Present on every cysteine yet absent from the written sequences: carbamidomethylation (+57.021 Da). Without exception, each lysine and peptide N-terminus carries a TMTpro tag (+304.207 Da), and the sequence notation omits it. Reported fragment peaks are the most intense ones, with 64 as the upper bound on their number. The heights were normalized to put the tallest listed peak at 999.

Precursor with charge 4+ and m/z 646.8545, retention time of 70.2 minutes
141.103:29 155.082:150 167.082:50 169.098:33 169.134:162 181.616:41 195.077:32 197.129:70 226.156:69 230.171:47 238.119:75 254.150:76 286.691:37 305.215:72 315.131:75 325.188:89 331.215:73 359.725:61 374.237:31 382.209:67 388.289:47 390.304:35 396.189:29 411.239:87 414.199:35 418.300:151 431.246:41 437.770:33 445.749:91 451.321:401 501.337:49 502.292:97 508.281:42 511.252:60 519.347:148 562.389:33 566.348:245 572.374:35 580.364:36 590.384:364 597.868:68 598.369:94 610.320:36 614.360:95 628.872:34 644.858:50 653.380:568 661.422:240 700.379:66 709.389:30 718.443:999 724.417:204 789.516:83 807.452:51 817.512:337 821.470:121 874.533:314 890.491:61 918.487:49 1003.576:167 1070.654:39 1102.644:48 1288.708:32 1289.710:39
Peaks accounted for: 451.32 -> y1 +K, 566.35 -> y2 +D, 653.38 -> y3 +S, 724.42 -> y4 +A, 821.47 -> y5 +P, 411.24 -> y5++, 418.30 -> b1 +L, 519.35 -> b2 +T, 590.38 -> b3 +A, 661.42 -> b4 +A, 718.44 -> b5 +G, 817.51 -> b6 +V, 874.53 -> b7 +G, 1070.65 -> b9 +PV, 890.49 -> y6-H3PO4, 445.75 -> y6-H3PO4++, 1003.58 -> y7-H3PO4, 502.29 -> y7-H3PO4++, 1102.64 -> y8-H3PO4, 1288.71 -> y10-H3PO4, 644.86 -> y10-H3PO4++, 501.34 -> b2-H2O, 572.37 -> b3-H2O, 390.30 -> a1, 562.39 -> a3, 789.52 -> a6, 141.10 -> internal PA-CO, 155.08 -> internal GP, 169.10 -> internal PA, 169.13 -> internal PV-CO, 197.13 -> internal PV, 254.15 -> internal VGP, 315.13 -> internal QGE, 325.19 -> internal PVQ, 382.21 -> internal GPVQ, 414.20 -> internal VQGE, 511.25 -> internal PVQGE, 610.32 -> internal PVQGEV, 305.22 -> intact tag, 1289.71 -> y10-H3PO4 isotope
Proposed peptide: LTAAGVGPVQGEVLS(+79.97)PASDK, high
Mods: phosphorylation on S15
Chemical formula: C98[13C]14H189N24[15N]4O38P
Calculated monoisotopic mass: 2583.3806 Da
Error: +3.2 ppm
Explained intensity: 83%
Backbone bonds with an ion: 13 of 19
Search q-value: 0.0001
Measured neutral mass: 2583.389 Da
Order taken from the database: P8-V9, Q10-S15

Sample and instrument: Source organism: Mus musculus. Conditions of this sample: strain: C57BL/6J; material: substantia nigra; extract: phosphopeptide enrichment (Fe-NTA); method: TMTpro multiplex, Orbitrap LC-MS/MS; mixed conditions: alpha-synuclein monomer or preformed fibril injection, normoxia (21% oxygen) or hypoxia (11% oxygen). Protein cleavage by trypsin. Fragmentation: HCD.